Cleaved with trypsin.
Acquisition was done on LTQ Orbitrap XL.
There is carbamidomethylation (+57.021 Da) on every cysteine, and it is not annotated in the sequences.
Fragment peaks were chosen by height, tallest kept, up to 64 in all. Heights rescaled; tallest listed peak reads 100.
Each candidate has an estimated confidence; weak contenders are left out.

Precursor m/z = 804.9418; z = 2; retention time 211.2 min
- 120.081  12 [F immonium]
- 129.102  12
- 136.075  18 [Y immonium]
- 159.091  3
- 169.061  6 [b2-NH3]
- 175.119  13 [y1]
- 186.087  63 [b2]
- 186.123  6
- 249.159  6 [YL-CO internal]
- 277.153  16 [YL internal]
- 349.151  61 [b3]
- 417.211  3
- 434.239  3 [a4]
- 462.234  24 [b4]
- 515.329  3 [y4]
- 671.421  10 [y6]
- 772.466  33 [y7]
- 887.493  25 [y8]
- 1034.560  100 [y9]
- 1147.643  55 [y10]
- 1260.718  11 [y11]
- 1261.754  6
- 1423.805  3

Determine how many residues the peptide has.
14 residues in total.

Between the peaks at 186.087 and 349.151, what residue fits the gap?
The interval measures 163.064 and matches tyrosine (Y), residue mass 163.063.

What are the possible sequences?
* GQYLIFDTGVINIR | 0.99

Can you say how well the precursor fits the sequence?
The theoretical value, m/z 804.9408, yields a relative error of +1.2 ppm.

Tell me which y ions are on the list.
y1, y4, y6, y7, y8, y9, y10 and y11.

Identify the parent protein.
DUF2797 domain-containing protein (PP_2016, Q88LB9), residues 252 to 265.